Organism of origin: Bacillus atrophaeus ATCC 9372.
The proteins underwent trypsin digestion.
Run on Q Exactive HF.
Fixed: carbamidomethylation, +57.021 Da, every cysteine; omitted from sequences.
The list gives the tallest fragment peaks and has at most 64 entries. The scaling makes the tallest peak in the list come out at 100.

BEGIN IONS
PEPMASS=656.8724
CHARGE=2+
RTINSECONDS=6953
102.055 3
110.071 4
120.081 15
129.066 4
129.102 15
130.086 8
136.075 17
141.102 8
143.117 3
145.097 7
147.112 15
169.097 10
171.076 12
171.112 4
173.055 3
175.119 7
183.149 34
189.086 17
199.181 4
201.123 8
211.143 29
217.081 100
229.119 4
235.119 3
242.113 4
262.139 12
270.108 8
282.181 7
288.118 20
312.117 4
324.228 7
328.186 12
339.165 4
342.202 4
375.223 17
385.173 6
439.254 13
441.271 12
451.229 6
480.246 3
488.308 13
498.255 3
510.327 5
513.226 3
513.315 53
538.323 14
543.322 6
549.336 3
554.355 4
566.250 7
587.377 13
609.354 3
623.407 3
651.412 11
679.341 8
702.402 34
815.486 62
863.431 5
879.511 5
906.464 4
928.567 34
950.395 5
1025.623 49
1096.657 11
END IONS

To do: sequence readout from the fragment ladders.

In neutral form, the 2+ precursor at m/z 656.8724 has a mass of 1311.730 Da.

With water plus a proton (19.018) as the starting point, the y ladder from the C-terminus reads:
y1 147.112: +128.094 = K
y2 262.139: +115.027 = D
y3 375.223: +113.084 = L/I
y4 488.308: +113.085 = L/I
y5 587.377: +99.069 = V
y6 702.402: +115.025 = D
y7 815.486: +113.084 = L/I
y8 928.567: +113.081 = L/I
y9 1025.623: +97.056 = P
y10 1096.657: +71.034 = A
Step from the last y ion to MH+: 216.08 = tentatively D + T, or E + S, order unknown

b series (read from the N-terminus; start 1.007, a proton):
b2 217.081: +216.074 = tentatively D + T, or E + S, order unknown
b3 288.118: +71.037 = A
b4 385.173: +97.055 = P
b5 498.255: +113.082 = L/I

Putting the steps together: [gap 216.074]APLLDVLLDK. This is not a full sequence. Each L may be isoleucine.

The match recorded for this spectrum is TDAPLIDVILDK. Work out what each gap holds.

216.074 Da is TD, whose residues add up to 216.075.
Its calculated mass is 1311.729 Da, and the precursor gives 1311.730.

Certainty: 0.99
Explained peaks:
* 129.10 = y_1-H2O
* 130.09 = y_1-NH3
* 141.10 = internal AP-CO
* 147.11 = y_1
* 169.10 = internal AP
* 183.15 = internal PL-CO
* 189.09 = a_2
* 201.12 = internal ID-CO
* 211.14 = internal PL
* 217.08 = b_2
* 229.12 = internal ID
* 262.14 = y_2
* 270.11 = b_3-H2O
* 282.18 = internal APL
* 288.12 = b_3
* 324.23 = internal PLI
* 328.19 = internal IDV
* 342.20 = internal LID
* 375.22 = y_3
* 385.17 = b_4
* 439.25 = internal PLID
* 441.27 = internal LIDV
* 480.25 = b_5-H2O
* 488.31 = y_4
* 498.26 = b_5
* 513.32 = y_9++
* 538.32 = internal PLIDV
* 587.38 = y_5
* 702.40 = y_6
* 815.49 = y_7
* 928.57 = y_8
* 1025.62 = y_9
* 1096.66 = y_10